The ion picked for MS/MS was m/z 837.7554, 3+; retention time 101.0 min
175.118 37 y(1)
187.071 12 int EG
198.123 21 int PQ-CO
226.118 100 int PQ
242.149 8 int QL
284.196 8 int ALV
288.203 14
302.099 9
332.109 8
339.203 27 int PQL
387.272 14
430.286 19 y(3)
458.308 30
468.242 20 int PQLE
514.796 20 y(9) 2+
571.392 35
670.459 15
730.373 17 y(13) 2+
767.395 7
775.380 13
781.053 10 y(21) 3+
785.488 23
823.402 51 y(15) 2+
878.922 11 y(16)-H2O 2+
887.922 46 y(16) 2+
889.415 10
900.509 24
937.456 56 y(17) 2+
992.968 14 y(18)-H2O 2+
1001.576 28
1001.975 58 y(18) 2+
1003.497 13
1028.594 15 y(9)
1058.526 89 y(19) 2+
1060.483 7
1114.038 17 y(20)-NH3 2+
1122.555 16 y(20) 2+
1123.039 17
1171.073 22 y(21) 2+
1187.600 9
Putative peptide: VAPQLEVEGEMQGDAALVEDVRR
Match confidence: firm
Mass error: +0.3 ppm
Explained intensity: 71%
Protein: NADP-dependent fused malic enzyme oxidoreductase phosphotransacetylase (maeB, Q1LQ12)
Species: Cupriavidus metallidurans
Stretches of unproven order: V1-A2, G9-E10, M11-D14, A15-D20, V21-R22

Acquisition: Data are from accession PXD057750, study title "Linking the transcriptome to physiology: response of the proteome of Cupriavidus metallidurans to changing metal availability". The sample is from Cupriavidus metallidurans CH34. Conditions of this sample: medium: Tris-buffered mineral salt medium with sodium gluconate. Proteins were digested with trypsin. MS instrument: Orbitrap Exploris 480 | fragmentation: HCD.